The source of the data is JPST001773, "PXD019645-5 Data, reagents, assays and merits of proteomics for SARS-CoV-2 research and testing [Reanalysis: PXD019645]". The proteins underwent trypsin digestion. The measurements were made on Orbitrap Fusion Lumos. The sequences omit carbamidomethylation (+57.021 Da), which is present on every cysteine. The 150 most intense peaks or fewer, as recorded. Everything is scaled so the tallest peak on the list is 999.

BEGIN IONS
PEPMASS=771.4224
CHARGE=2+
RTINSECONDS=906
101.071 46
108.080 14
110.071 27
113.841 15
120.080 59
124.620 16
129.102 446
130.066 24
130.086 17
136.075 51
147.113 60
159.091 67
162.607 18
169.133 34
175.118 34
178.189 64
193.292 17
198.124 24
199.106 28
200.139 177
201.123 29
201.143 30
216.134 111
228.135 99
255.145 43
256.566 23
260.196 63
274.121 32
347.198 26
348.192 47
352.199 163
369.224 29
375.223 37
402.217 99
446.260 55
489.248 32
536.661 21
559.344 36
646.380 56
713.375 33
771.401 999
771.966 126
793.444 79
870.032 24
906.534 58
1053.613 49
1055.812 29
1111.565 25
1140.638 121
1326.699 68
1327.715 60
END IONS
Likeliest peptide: SKWSFLFSLADLK [0.99]
Monoisotopic mass: 1540.8290 Da; Precursor mass error: +0.8 ppm; Intensity explained: 42%; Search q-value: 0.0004; Precursor neutral mass: 1540.830 Da
Ion assignments:
* 129.102 = y1-H2O
* 1140.638 = y10
* 216.134 = b2
* 402.217 = b3
* 793.444 = y7
* 1326.699 = y11
* 159.091 = immonium W
* 260.196 = y2
* 147.113 = y1
* 120.080 = immonium F
* 906.534 = y8
* 646.380 = y6
* 446.260 = y4
* 1053.613 = y9
* 348.192 = int. SFL
* 375.223 = y3
* 559.344 = y5
* 489.248 = b4
* 201.123 = int. SL
* 199.106 = b2-NH3
* 198.124 = b2-H2O
* 130.086 = y1-NH3